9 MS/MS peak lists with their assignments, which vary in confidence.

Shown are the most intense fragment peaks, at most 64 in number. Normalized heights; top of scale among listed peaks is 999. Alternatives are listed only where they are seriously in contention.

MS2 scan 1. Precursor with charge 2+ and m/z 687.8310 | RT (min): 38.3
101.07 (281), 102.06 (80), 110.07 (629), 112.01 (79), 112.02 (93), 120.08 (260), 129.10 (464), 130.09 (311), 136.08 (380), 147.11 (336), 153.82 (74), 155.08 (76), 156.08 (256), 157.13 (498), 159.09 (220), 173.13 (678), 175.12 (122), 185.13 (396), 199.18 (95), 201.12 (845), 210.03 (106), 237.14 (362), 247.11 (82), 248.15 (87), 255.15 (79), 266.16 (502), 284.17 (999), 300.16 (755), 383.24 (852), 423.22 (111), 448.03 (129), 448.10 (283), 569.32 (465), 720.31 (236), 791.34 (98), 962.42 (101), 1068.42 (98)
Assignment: IADLGNAC[Trioxidation]WVHK [0.90]
Bonds covered: 9 of 11 | Measured neutral mass: 1373.647 Da
Assignments: 110.07 -> imm(H); 129.10 -> y1-H2O; 130.09 -> y1-NH3; 147.11 -> y1; 157.13 -> a2; 159.09 -> imm(W); 185.13 -> b2; 237.14 -> internal-VH; 266.16 -> y2-H2O; 284.17 -> y2; 300.16 -> b3; 383.24 -> y3; 423.22 -> internal-WVH; 569.32 -> y4; 720.31 -> y5; 791.34 -> y6; 962.42 -> y8

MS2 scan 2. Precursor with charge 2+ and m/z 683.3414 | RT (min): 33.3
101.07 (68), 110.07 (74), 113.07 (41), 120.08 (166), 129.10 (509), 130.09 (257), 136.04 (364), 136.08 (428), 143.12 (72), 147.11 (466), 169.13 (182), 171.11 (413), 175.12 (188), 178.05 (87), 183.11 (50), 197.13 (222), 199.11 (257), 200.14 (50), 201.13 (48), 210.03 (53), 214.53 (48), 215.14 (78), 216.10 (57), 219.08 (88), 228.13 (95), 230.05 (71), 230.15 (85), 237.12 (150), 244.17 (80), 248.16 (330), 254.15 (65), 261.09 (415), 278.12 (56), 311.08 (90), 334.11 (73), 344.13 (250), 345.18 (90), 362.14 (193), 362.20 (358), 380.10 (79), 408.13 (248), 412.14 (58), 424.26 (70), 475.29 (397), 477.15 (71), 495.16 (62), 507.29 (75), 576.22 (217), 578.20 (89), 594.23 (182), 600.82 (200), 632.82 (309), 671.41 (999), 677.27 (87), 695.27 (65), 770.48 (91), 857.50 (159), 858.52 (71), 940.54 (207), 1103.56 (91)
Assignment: TPM[Dioxidation]M[Oxidation]SVPVLNTK [0.90]
Bonds covered: 10 of 11 | Measured neutral mass: 1364.668 Da
Assignments: 129.10 -> y1-H2O; 130.09 -> y1-NH3; 147.11 -> y1; 169.13 -> internal-VP-CO; 171.11 -> a2; 197.13 -> internal-VP; 199.11 -> b2; 200.14 -> internal-LN-CO; 216.10 -> internal-NT; 228.13 -> internal-LN; 230.15 -> y2-H2O; 248.16 -> y2; 261.09 -> internal-PM[Dioxidation]; 311.08 -> internal-M[Dioxidation]M[Oxidation]; 344.13 -> b3-H2O; 345.18 -> y3-NH3; 362.14 -> b3; 362.20 -> y3; 408.13 -> internal-PM[Dioxidation]M[Oxidation]; 424.26 -> internal-PVLN; 475.29 -> y4; 495.16 -> internal-PM[Dioxidation]M[Oxidation]S; 578.20 -> b5-H2O; 594.23 -> internal-PM[Dioxidation]M[Oxidation]SV; 600.82 -> y11-CH4SO 2+; 632.82 -> y11 2+; 671.41 -> y6; 677.27 -> b6-H2O; 695.27 -> b6; 770.48 -> y7; 857.50 -> y8; 940.54 -> y9-CH4SO

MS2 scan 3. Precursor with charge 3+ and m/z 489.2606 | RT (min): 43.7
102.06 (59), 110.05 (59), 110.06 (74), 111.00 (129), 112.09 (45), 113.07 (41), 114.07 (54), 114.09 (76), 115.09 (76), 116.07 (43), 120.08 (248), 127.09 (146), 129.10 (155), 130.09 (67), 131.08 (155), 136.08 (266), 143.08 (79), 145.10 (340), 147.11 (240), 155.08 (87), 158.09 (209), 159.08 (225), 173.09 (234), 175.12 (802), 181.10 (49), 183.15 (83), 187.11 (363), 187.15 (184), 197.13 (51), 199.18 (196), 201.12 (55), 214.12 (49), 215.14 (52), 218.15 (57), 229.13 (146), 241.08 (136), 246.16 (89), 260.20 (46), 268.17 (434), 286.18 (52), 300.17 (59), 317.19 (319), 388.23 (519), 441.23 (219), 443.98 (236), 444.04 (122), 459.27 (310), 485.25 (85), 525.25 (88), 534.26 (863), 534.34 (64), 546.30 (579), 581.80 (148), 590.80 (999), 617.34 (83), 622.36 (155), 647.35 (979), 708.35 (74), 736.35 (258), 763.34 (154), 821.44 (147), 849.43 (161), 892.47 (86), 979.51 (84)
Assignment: ATLLGEELASAAAAR, carrying a sodium ion in place of a proton (+21.982 Da) at an undetermined site [0.90]
Measured neutral mass: 1464.760 Da
Assignments: 102.06 -> imm(E); 112.09 -> imm(R-NH3); 115.09 -> internal-AA-CO; 131.08 -> internal-AS-CO; 143.08 -> internal-AA; 145.10 -> a2; 155.08 -> b2-H2O; 158.09 -> y1-NH3; 159.08 -> internal-AS; 173.09 -> b2; 175.12 -> y1; 187.15 -> internal-TL-CO; 197.13 -> internal-TL-H2O; 214.12 -> internal-AAA; 215.14 -> internal-TL; 229.13 -> y2-NH3; 246.16 -> y2; 268.17 -> b3-H2O; 286.18 -> b3; 300.17 -> y3-NH3; 317.19 -> y3; 388.23 -> y4; 441.23 -> y9 2+; 459.27 -> y5; 525.25 -> y11-H2O 2+; 534.26 -> y11 2+; 546.30 -> y6; 581.80 -> y12-H2O 2+; 590.80 -> y12 2+; 617.34 -> y7; 647.35 -> y13 2+; 708.35 -> a7; 736.35 -> b7; 821.44 -> a8; 849.43 -> b8

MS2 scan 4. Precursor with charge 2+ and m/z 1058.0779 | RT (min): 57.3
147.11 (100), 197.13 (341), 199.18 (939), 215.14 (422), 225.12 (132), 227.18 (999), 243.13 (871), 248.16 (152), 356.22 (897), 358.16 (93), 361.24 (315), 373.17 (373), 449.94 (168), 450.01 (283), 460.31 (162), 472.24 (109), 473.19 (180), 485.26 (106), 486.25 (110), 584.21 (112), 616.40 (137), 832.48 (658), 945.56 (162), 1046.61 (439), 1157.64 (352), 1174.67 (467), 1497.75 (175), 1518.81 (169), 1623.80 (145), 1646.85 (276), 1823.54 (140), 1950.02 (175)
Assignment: ILELEDDIQTISEK[Formyl]VLTK [0.85] or anything else [0.15]
Bonds covered: 12 of 17 | Measured neutral mass: 2114.141 Da
Assignments: 147.11 -> y1; 197.13 -> internal-TI-H2O; 199.18 -> a2; 215.14 -> internal-TI; 225.12 -> internal-LE-H2O; 227.18 -> b2; 243.13 -> internal-LE; 248.16 -> y2; 356.22 -> b3; 358.16 -> internal-LED; 361.24 -> y3; 373.17 -> internal-SEK[Formyl]; 460.31 -> y4; 473.19 -> internal-LEDD; 485.26 -> internal-LELE; 486.25 -> internal-ISEK[Formyl]; 616.40 -> y5; 832.48 -> y7; 945.56 -> y8; 1046.61 -> y9; 1157.64 -> y10-NH3; 1174.67 -> y10; 1646.85 -> y14

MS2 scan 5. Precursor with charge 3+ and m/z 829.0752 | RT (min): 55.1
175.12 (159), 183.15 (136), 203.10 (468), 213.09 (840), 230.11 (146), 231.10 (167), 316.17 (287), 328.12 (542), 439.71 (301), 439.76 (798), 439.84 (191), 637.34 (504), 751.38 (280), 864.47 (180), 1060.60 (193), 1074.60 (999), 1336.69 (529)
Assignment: TEDPDLPAFYFDPLINPIS[Formyl]HR [0.35] or anything else [0.65]
Measured neutral mass: 2484.204 Da
Assignments: 175.12 -> y1; 203.10 -> a2; 213.09 -> b2-H2O; 231.10 -> b2; 316.17 -> internal-PAF; 328.12 -> b3-H2O; 637.34 -> y5; 751.38 -> y6; 864.47 -> y7; 1074.60 -> y9; 1336.69 -> y11

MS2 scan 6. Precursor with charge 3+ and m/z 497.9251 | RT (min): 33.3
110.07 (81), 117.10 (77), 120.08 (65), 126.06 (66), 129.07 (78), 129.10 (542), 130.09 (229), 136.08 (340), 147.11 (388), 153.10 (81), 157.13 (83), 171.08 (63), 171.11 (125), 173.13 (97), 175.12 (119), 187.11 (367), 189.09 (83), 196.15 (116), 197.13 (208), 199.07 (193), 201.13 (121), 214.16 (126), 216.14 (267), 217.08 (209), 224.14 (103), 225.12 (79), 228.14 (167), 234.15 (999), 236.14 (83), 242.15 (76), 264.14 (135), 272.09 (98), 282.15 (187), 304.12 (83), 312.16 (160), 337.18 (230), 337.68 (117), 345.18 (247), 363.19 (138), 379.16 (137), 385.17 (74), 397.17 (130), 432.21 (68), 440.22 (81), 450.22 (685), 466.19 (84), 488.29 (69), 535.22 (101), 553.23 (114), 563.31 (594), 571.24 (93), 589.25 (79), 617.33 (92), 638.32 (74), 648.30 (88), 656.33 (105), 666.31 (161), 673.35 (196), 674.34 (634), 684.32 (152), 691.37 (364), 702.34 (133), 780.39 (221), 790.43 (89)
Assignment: [Acetyl]-EKDSSLVQLSESK [0.80] or EK[Acetyl]DSSLVQLSESK [0.10]
Measured neutral mass: 1490.753 Da
Assignments, taking the likeliest candidate: 129.10 -> y1-H2O; 130.09 -> y1-NH3; 147.11 -> y1; 173.13 -> internal-SL-CO; 189.09 -> internal-SE-CO; 199.07 -> internal-SE-H2O; 201.13 -> internal-SL; 214.16 -> internal-QL-CO; 216.14 -> y2-H2O; 217.08 -> internal-SE; 228.14 -> internal-VQ; 234.15 -> y2; 242.15 -> internal-QL; 282.15 -> b2-H2O; 304.12 -> internal-SES; 337.18 -> y6-H2O 2+; 337.68 -> y6-NH3 2+; 345.18 -> y3-H2O; 363.19 -> y3; 397.17 -> b3-H2O; 432.21 -> y4-H2O; 450.22 -> y4; 563.31 -> y5; 571.24 -> b5-H2O; 589.25 -> b5; 673.35 -> y6-H2O; 674.34 -> y6-NH3; 684.32 -> b6-H2O; 691.37 -> y6; 702.34 -> b6; 790.43 -> y7

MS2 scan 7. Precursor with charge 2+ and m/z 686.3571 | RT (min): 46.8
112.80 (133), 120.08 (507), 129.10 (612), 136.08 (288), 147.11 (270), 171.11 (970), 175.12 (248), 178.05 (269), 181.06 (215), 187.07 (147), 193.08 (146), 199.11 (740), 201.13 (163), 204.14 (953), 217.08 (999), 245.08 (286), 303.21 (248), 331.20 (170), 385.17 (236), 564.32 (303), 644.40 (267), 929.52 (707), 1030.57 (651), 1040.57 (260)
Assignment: DEPTGEVLS[Formyl]LVGK [0.85] or anything else [0.15]
Bonds covered: 7 of 12 | Measured neutral mass: 1370.700 Da
Assignments: 129.10 -> y1-H2O; 147.11 -> y1; 171.11 -> internal-PT-CO; 187.07 -> internal-GE; 199.11 -> internal-PT; 204.14 -> y2; 217.08 -> a2; 245.08 -> b2; 303.21 -> y3; 385.17 -> internal-EPTG; 564.32 -> y11 2+; 644.40 -> y6; 929.52 -> y9; 1030.57 -> y10

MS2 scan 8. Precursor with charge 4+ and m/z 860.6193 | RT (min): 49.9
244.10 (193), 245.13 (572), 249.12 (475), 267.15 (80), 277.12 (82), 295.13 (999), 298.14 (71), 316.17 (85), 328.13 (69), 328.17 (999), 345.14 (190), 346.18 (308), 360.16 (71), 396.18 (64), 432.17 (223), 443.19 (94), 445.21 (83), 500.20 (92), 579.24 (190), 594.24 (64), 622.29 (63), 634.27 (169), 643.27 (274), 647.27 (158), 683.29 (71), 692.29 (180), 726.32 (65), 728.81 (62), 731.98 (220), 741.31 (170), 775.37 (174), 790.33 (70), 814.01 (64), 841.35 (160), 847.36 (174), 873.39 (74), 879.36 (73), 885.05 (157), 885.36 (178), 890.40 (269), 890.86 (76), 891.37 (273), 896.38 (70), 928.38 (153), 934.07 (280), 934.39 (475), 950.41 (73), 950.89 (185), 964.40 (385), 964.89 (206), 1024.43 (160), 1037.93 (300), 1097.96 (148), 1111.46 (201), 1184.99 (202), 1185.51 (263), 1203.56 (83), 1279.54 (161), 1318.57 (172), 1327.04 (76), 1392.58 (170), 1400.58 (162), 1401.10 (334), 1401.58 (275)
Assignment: FPAESDKDALEDH[Oxidation]M[Oxidation]DGHFFFSTQDPFTFE [0.35] or FPAESDKDALEDHM[Oxidation]DGH[Oxidation]FFFSTQDPFTFE [0.35] or anything else [0.30]
Measured neutral mass: 3438.448 Da
Assignments, taking the likeliest candidate: 245.13 -> b2; 277.12 -> y2-H2O; 295.13 -> y2; 298.14 -> internal-PAE; 316.17 -> b3; 328.17 -> internal-PFT-H2O; 345.14 -> internal-TQD; 346.18 -> internal-PFT; 360.16 -> internal-DPF; 396.18 -> y3; 432.17 -> internal-STQD; 445.21 -> b4; 500.20 -> internal-PAESD; 622.29 -> y5-H2O; 643.27 -> b17 3+; 647.27 -> b6; 692.29 -> b18 3+; 741.31 -> b19 3+; 775.37 -> b7; 790.33 -> b20 3+; 890.40 -> b8; 934.07 -> b24 3+; 964.40 -> b17 2+; 1037.93 -> b18 2+; 1111.46 -> b19 2+; 1184.99 -> b20 2+; 1203.56 -> b11; 1318.57 -> b12; 1400.58 -> b24 2+

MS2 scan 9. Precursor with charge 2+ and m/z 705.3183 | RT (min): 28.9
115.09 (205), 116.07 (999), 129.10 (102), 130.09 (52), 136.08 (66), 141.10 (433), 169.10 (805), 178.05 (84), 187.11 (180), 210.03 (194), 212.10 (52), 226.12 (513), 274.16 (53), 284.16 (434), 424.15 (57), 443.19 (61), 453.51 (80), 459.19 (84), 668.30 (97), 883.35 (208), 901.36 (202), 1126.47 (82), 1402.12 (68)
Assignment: AN[Deamidated]GSQPNSGSPQPAP [0.75] or anything else [0.25]
Measured neutral mass: 1408.622 Da
Assignments: 116.07 -> y1; 169.10 -> y2-H2O; 187.11 -> y2; 212.10 -> internal-PN; 226.12 -> internal-QP; 284.16 -> y3; 443.19 -> internal-PNSGS; 459.19 -> b5; 883.35 -> b10-H2O; 901.36 -> b10; 1126.47 -> b12

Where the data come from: Sample: Homo sapiens. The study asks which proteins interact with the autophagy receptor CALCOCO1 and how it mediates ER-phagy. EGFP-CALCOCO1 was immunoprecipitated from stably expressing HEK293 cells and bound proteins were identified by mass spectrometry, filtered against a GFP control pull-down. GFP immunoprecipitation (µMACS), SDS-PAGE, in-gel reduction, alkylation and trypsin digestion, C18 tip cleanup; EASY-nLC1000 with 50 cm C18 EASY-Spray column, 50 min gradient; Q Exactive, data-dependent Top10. The sample: strain: Flp-In T-REx HEK293; material: cell lysate; genotype: stable expression of EGFP-CALCOCO1; treatment: bait: EGFP-CALCOCO1; extract: GFP immunoprecipitate. The peptides result from digestion with trypsin. Note that the data were acquired on Q Exactive with HCD fragmentation.